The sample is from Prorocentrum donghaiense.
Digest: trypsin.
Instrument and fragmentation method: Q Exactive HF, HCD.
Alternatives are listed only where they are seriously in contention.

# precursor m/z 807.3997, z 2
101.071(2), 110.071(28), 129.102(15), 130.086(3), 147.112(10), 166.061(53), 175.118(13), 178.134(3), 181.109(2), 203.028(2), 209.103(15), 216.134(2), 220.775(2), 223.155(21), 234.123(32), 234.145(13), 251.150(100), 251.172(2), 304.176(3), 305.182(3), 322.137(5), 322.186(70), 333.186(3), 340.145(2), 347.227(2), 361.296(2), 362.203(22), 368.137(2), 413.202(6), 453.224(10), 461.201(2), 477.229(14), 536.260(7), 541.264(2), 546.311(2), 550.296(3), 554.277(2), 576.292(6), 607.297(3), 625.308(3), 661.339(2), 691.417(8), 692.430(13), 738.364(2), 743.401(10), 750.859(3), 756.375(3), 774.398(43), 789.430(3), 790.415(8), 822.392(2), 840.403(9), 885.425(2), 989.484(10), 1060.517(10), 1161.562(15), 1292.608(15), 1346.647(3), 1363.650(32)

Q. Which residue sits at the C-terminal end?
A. That is lysine (K).

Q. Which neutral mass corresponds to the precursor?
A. The expression (m/z − 1.00728) × 2 evaluates to 1612.785 Da.

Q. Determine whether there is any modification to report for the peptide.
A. None to report.

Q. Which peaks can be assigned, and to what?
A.
y1 +K: 147.112
y2 +S: 234.145
y3 +A: 305.182
y4 +G: 362.203
y5 +D: 477.229
y6 +V: 576.292
y8 +PT: 774.398
y10 +SQ: 989.484
y11 +A: 1060.517
y12 +T: 1161.562
y13 +M: 1292.608
y14 +A: 1363.650
y15++ +H: 750.859
b2 +IH: 251.150
b3 +A: 322.186
b4 +M: 453.224
b5 +T: 554.277
b6 +A: 625.308
b8 +SQ: 840.403
y1-H2O: 129.102
y1-NH3: 130.086
y2-H2O: 216.134
y8-H2O: 756.375
y9-NH3: 885.425
b3-H2O: 304.176
b5-H2O: 536.260
b6-H2O: 607.297
b8-H2O: 822.392
a2: 223.155
internal-HA-CO: 181.109
internal-HA: 209.103
internal-HAM: 340.145
internal-PTVD: 413.202
internal-PTVDGA: 541.264
immonium Q: 101.071
immonium H: 110.071

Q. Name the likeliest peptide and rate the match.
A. IHAMTASQPTVDGASK (prob. 99%)

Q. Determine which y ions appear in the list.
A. y1, y2, y3, y4, y5, y6, y8, y10, y11, y12, y13, y14 and y15.

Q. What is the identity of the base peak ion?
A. m/z 251.150 is due to b2, that is, the first 2 residues (IH), charge 1+.

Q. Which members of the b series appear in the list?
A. b2, b3, b4, b5, b6 and b8.

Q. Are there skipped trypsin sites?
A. Missed cleavages: none.